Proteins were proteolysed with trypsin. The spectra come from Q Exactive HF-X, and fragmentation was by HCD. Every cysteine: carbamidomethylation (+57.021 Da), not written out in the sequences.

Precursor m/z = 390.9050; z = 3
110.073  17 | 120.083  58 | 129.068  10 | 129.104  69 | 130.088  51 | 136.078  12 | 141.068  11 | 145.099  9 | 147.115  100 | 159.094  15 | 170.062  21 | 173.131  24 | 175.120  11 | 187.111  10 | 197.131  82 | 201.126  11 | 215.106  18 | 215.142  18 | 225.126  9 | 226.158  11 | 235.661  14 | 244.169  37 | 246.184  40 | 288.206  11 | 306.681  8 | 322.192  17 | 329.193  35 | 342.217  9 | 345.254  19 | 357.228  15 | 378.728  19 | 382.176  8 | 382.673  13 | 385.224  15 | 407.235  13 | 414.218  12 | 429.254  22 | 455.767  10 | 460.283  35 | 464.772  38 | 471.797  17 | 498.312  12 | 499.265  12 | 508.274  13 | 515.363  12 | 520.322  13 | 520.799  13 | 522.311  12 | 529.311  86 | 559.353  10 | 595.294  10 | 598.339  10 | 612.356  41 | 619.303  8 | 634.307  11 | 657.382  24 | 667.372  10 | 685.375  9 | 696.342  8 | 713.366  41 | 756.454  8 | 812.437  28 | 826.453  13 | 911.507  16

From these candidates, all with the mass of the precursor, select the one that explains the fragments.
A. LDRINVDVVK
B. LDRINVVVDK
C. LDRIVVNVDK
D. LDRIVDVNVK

Option A. The b and y ions that match come to 13 for A, 9 for B, 5 for C and 6 for D.

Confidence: very high
Peak labels: 147.12 [y1], 529.31 [y9^2], 129.10 [y1-H2O], 130.09 [y1-NH3], 612.36 [b5], 246.18 [y2], 460.28 [y4], 173.13 [y3^2], 345.25 [y3], 471.80 [y8^2], 357.23 [a3], 385.22 [b3], 520.80 [y9-NH3^2], 826.45 [b7], 498.31 [b4], 499.27 [internal-DRIN], 201.13 [a2], 559.35 [y5], 306.68 [b5^2]
Probable co-eluting peptide: ELATVHLYPK [z=3] - 244.17 [y2], 407.24 [y3], 520.32 [y4], 657.38 [y5], 756.45 [y6]